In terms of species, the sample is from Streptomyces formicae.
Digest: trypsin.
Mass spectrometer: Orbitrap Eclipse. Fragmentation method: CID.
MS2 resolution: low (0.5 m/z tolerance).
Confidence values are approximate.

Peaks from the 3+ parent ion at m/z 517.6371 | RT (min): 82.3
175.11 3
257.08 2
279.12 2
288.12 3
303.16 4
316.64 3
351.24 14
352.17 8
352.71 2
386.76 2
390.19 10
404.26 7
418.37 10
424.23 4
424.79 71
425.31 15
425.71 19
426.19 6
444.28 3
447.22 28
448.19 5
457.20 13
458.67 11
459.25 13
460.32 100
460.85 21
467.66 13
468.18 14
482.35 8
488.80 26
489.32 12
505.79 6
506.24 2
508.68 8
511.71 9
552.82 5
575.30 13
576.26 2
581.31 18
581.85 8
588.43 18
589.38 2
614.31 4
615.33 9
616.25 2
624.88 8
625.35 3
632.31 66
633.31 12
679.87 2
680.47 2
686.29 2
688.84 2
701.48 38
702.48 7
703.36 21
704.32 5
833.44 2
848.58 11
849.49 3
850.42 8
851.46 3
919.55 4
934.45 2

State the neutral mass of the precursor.
Multiplying (m/z − 1.00728) by 3 gives a neutral mass of 1549.889 Da.

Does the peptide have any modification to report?
Yes, the peptide has a TMTpro tag on the N-terminus.

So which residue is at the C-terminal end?
Arginine, written R.

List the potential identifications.
[TMTpro]-LAVLFAGQGSQR
Estimated confidence: high, 99%

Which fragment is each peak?
y1 at 175.11 | y5^2+ at 288.12 | y2 at 303.16 | y6^2+ at 316.64 | b4^2+ at 351.24 | y3 at 390.19 | b1 at 418.37 | b5^2+ at 424.79 | y4 at 447.22 | y4 iso1 at 448.19 | b6^2+ at 460.32 | y9^2+ at 482.35 | b7^2+ at 488.80 | b2 at 489.32 | parent-H2O^3+ at 511.71 | b8^2+ at 552.82 | y5 at 575.30 | y5 iso1 at 576.26 | b9^2+ at 581.31 | b3 at 588.43 | b3 iso1 at 589.38 | y6-H2O at 614.31 | y6-NH3 at 615.33 | y6-NH3 iso1 at 616.25 | b10^2+ at 624.88 | y6 at 632.31 | y6 iso1 at 633.31 | b11-H2O^2+ at 679.87 | y7-NH3 at 686.29 | b4 at 701.48 | b4 iso1 at 702.48 | y7 at 703.36 | y7 iso1 at 704.32 | b5 at 848.58 | b5 iso1 at 849.49 | y8 at 850.42 | y8 iso1 at 851.46 | b6 at 919.55

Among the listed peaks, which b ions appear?
b1, b2, b3, b4, b5, b6, b7, b8, b9 and b10.

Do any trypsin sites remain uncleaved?
There are none.